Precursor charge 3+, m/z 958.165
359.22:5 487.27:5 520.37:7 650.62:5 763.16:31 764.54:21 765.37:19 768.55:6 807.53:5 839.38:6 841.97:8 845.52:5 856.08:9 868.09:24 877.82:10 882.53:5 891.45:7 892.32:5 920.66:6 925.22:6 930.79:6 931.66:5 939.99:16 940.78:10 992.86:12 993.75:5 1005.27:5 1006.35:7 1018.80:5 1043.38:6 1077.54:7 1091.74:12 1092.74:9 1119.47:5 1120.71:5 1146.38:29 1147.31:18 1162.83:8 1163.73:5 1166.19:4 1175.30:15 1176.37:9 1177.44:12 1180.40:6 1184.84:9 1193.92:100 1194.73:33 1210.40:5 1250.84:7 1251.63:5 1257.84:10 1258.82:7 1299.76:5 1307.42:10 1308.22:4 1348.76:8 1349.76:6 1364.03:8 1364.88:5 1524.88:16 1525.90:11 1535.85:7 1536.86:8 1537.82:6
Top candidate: VGDSKPGFFAIASAPGAHAGSGQLEFLIK - secure, 99%
Modified residues: none; Chemical formula: C132H202N34O38; Calculated mass: 2871.4919 Da; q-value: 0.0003; Protein match: FAD-binding FR-type domain-containing protein (CHLRE_01g000350v5, A0A2K3E4N1); Species: Chlamydomonas reinhardtii; Neutral mass: 2871.473 Da; Stretches of unproven order: V1-D3, P6-F8, F9-I11, S13-A14, P15-A17, G20-E25
What each peak is: 359.22: b4 | 487.27: b5 | 520.37: y4 | 650.62: y12++ | 763.16: y15++ | 841.97: y17++ | 856.08: b18++ | 868.09: y26+++ | 877.82: y18++ | 882.53: b19-H2O++ | 891.45: b19++ | 1043.38: y21++ | 1091.74: y10 | 1092.74: y10 13C | 1119.47: b11 | 1162.83: y11 | 1163.73: y11 13C | 1177.44: b25++ | 1184.84: y24-H2O++ | 1193.92: y24++ | 1250.84: b26++ | 1257.84: y25++ | 1299.76: y12 | 1307.42: b27++ | 1348.76: b14 | 1349.76: b14 13C | 1364.03: b28++ | 1524.88: y15 | 1525.90: y15 13C

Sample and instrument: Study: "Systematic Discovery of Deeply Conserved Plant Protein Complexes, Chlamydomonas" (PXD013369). Species: Chlamydomonas reinhardtii. Experimental condition: run type: fraction series; strain: UTEX 2337 (cell wall-less); material: whole cells; extract: nuclear extract (CelLytic PN kit); method: size exclusion fractionation (BioSep-SEC-s4000), Orbitrap Fusion; fraction: 34. Digestion was done with trypsin. The fragment scans are low resolution (about ±0.5 m/z).